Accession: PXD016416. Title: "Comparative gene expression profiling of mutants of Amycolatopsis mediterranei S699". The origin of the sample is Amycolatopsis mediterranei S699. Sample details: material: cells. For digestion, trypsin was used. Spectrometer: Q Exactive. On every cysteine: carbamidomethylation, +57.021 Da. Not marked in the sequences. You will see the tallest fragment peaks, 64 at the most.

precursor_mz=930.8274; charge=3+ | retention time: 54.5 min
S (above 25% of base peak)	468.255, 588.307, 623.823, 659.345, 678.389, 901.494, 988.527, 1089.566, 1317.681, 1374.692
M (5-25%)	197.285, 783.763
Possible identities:
1. RPDVPLPDGVEAAVGDLTSPGSLTDALK (0.90)
Calculated monoisotopic mass: 2789.4447 Da; Error: +5.6 ppm; Bond coverage: 9 of 27; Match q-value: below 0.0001; Source protein: Nucleotide-diphosphate-sugar epimerase/NmrA family protein (RAM_10215, A0A9R0NTT0); Species: Amycolatopsis mediterranei
Assignments:
ion	m/z
y9+	901.494
y10+	988.527
b11++	588.307
y11+	1089.566
b6+	678.389
b13++	659.345
b12++	623.823
y14+	1374.692
b4+	468.255
b13+	1317.681